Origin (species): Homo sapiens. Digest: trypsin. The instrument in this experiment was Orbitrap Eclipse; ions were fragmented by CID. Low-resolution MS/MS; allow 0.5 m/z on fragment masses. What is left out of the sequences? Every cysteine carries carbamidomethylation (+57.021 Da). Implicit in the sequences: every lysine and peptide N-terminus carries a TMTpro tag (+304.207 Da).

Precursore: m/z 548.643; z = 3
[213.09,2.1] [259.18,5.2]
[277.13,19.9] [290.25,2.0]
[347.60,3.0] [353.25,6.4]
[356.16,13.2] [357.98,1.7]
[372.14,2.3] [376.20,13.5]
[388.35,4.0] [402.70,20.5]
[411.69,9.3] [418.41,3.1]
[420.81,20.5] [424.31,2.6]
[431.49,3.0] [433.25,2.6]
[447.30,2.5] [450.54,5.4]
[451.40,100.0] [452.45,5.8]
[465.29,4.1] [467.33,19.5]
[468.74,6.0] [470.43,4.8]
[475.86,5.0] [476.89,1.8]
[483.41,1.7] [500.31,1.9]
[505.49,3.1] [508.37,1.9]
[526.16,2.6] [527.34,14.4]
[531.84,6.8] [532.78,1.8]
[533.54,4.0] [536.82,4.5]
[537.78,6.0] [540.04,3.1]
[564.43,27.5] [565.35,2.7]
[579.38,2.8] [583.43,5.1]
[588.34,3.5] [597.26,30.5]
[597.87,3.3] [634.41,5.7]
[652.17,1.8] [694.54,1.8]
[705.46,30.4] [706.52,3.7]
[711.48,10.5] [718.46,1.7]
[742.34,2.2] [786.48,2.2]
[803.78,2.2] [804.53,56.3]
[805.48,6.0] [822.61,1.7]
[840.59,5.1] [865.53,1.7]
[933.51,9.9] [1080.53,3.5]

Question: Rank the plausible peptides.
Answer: AEEAVEM[+15.9949]LK - very high

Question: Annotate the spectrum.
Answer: {"353.25": "b4++", "356.16": "y3++", "376.20": "b1", "402.70": "b5++", "411.69": "y4-H2O++", "420.81": "y4++", "451.40": "y1", "452.45": "y1 isotope", "467.33": "b6++", "470.43": "y5++", "505.49": "b2", "531.84": "b7-H2O++", "564.43": "y2", "565.35": "y2 isotope", "588.34": "b8-H2O++", "597.26": "b8++", "634.41": "b3", "705.46": "b4", "706.52": "b4 isotope", "711.48": "y3", "786.48": "b5-H2O", "804.53": "b5", "805.48": "b5 isotope", "840.59": "y4", "933.51": "b6", "1080.53": "b7"}

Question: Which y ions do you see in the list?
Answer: y1, y2, y3, y4 and y5.

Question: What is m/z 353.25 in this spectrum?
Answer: m/z 353.25 is b4++: the first 4 residues (AEEA), charge 2+.